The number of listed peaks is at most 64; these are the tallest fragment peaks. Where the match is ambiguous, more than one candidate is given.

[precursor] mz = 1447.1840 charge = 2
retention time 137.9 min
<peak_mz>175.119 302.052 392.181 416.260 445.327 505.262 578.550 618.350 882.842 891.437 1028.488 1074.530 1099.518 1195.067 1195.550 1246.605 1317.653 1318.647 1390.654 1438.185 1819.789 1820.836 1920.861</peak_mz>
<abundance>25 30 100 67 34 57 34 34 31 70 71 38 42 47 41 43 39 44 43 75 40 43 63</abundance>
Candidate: DLYILMSHTSGSAAEAFAHTMQDLQR
Reliability: very likely, 90%
Mods: none
Molecular formula: C124H193N35O41S2
Mass error: -0.0 ppm
Matched intensity: 73%
Backbone bonds with an ion: 12 of 25
Protein: Retinol-binding protein 3 (RBP3, P10745)
Neutral mass: 2892.353 Da
Order not fixed by the main ion series: D1-Y3, M6-H8, S10-E15, T20-D23, L24-Q25
Assigned peaks: y1 at 175.119 | b3 at 392.181 | y3 at 416.260 | b4 at 505.262 | b5 at 618.350 | y7 at 891.437 | y8 at 1028.488 | b9 at 1074.530 | y9 at 1099.518 | y22++ at 1195.067 | y10 at 1246.605 | y11 at 1317.653 | y11 13C at 1318.647 | prec-H2O++ at 1438.185 | y18 at 1920.861

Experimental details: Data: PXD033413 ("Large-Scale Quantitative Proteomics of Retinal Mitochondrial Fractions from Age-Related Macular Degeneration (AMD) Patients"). The sample comes from Homo sapiens. Conditions of this sample: material: retinal pigment epithelium, organelle-enriched fraction; clinical group: no AMD (Minnesota Grading System stage 1). The proteins underwent trypsin digestion. The peptides were measured on Orbitrap Fusion Lumos.